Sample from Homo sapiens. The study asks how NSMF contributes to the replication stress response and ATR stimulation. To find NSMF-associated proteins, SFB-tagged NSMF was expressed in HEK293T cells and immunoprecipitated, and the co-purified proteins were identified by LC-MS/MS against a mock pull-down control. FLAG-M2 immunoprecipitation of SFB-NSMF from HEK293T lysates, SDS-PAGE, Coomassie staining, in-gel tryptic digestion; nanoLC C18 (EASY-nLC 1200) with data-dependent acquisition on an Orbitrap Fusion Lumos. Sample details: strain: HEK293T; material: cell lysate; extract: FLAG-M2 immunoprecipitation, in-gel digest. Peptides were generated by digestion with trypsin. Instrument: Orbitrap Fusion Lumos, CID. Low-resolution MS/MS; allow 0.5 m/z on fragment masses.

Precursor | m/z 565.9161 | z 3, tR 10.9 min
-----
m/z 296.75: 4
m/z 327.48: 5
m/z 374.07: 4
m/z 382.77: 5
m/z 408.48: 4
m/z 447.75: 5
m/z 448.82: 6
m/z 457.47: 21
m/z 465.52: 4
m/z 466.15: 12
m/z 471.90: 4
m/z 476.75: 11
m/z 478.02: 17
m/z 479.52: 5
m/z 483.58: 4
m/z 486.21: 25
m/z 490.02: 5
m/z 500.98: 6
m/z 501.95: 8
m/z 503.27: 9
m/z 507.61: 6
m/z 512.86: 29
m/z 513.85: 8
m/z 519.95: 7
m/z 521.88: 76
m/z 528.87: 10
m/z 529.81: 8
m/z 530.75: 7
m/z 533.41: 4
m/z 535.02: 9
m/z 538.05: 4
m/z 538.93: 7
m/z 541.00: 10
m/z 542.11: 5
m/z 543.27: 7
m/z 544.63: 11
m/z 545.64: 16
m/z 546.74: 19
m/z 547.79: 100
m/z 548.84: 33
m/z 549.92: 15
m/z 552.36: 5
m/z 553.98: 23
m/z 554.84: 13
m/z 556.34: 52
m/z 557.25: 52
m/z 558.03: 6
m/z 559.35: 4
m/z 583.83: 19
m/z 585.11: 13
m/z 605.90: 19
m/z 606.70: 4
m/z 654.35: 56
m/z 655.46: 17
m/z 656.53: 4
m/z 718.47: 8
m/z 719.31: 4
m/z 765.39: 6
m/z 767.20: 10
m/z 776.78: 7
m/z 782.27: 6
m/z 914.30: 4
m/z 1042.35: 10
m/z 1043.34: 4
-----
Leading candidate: SGHDGSPEM[+15.9949]QPAPQNK
Match probability: 99%
Other candidates: none
Elemental formula: C68H106N22O27S | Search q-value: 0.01 | Protein match: NMDA receptor synaptonuclear signaling and neuronal migration factor (NSMF, Q6X4W1) | Location: 53-68 | Specificity: one end was not made by the enzyme
Ion assignments: [(457.47, "b9^2+"), (486.21, "y4"), (512.86, "b10-18^2+"), (521.88, "b10^2+"), (557.25, "y5"), (605.90, "b12^2+"), (654.35, "y6"), (655.46, "y6 13C"), (718.47, "b14^2+"), (765.39, "y7-17"), (767.20, "b8"), (914.30, "b9"), (1042.35, "b10"), (1043.34, "b10 13C")]